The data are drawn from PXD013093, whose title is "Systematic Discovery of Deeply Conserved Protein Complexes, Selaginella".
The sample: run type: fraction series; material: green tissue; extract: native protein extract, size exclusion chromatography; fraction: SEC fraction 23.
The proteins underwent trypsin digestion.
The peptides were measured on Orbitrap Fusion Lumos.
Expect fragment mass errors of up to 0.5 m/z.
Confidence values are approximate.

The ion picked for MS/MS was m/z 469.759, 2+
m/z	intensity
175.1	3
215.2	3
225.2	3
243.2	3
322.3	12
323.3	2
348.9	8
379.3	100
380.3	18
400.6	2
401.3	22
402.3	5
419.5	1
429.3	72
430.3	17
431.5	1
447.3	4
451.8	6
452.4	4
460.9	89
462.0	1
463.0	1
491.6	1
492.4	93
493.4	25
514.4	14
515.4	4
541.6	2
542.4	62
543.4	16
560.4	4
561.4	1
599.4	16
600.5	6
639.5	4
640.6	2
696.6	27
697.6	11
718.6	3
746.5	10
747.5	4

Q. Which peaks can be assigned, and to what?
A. 175.1 y1 | 215.2 a2 | 225.2 b2-H2O | 243.2 b2 | 322.3 y2 | 348.9 y6++ | 379.3 y3 | 380.3 y3 isotope | 429.3 b4-H2O | 430.3 b4-H2O isotope | 447.3 b4 | 460.9 precursor-H2O++ | 492.4 y4 | 493.4 y4 isotope | 542.4 b5-H2O | 543.4 b5-H2O isotope | 560.4 b5 | 561.4 b5 isotope | 599.4 b6-H2O | 639.5 y5 | 696.6 y6 | 697.6 y6 isotope | 746.5 b7-H2O

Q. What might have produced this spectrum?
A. ELGFLGFR (99%)

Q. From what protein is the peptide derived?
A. PRISE-like Rossmann-fold domain-containing protein (SELMODRAFT_448626, D8T8Q0), residues 337 to 344; number of other genes with the same peptide: 4.

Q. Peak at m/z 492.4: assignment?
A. The peak at m/z 492.4 is the ion y4, which here means the last 4 residues (LGFR), charge 1+.

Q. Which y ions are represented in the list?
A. y1, y2, y3, y4, y5 and y6.